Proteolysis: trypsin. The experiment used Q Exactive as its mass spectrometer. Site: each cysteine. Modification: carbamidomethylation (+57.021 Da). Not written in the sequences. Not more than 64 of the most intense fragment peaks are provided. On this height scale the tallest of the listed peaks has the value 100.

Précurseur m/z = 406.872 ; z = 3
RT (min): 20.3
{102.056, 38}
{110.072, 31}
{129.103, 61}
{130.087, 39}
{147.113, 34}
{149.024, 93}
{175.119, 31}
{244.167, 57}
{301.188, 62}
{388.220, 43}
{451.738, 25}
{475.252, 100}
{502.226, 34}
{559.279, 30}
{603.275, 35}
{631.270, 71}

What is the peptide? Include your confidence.
TERDELSSGPK [0.99]

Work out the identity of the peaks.
147.113: y(1), 244.167: y(2), 301.188: y(3), 388.220: y(4), 475.252: y(5), 559.279: y(10)++, 502.226: b(4), 631.270: b(5), 129.103: y(1)-H2O, 130.087: y(1)-NH3, 603.275: a(5), 102.056: immonium E

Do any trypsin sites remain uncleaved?
1 found, after R3.